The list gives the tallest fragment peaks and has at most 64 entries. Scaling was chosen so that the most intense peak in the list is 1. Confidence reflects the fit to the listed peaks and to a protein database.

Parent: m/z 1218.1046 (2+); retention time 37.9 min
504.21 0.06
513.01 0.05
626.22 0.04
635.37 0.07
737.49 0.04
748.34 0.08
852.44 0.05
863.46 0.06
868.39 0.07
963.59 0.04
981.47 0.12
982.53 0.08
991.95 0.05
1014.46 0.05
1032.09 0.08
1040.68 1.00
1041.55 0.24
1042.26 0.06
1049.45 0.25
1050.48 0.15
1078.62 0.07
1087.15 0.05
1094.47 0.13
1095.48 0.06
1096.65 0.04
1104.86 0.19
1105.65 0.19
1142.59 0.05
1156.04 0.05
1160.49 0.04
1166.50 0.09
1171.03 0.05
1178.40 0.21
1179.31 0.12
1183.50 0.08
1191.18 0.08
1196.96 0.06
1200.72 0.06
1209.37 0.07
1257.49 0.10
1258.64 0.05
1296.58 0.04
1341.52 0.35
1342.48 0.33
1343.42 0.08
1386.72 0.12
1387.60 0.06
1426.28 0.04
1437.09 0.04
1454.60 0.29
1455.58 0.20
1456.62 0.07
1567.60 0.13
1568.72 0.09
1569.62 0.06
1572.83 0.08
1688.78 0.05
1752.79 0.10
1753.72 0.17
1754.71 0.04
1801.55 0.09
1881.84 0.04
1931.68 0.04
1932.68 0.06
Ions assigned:
  504.21 y4+
  635.37 y5+
  748.34 y6+
  863.46 y7+
  868.39 b8+
  981.47 b9+
  982.53 b9+ iso1
  991.95 y17++
  1040.68 y18++
  1049.45 y9+
  1050.48 y9+ iso1
  1094.47 b10+
  1095.48 b10+ iso1
  1104.86 y19++
  1160.49 y10-H2O+
  1178.40 y10+
  1179.31 y10+ iso1
  1257.49 b11+
  1258.64 b11+ iso1
  1341.52 y11+
  1342.48 y11+ iso1
  1386.72 b12+
  1387.60 b12+ iso1
  1454.60 y12+
  1455.58 y12+ iso1
  1567.60 y13+
  1568.72 y13+ iso1
  1572.83 b14+
  1752.79 y15+
  1881.84 y16+
Proposed sequence: LIEPTEGQIIYEGEDIMTLDR 99%
Modifications: none; Formula: C106H171N25O38S; Theoretical neutral mass: 2434.1938 Da; Explained intensity: 67%; Bonds covered: 14 of 20; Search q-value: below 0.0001; From protein: ABC transporter ATP-binding protein (B2M23_13695, A0A1H0VS15); Residues: 69-89; Residues whose order the peaks leave open: G7-Q8, G13-E14, T18-R21

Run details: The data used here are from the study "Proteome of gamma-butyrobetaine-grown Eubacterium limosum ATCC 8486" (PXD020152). The sample analysed here came from Eubacterium limosum. Sample details: strain: ATCC 8486; genome: CP019962.1; material: cells; treatment: gamma-butyrobetaine as growth substrate; dose: 50 mM; medium: defined anaerobic low salt medium. The protease used was trypsin. Spectrometer: Orbitrap Fusion. Fragment masses are of low resolution, good to about 0.5 m/z.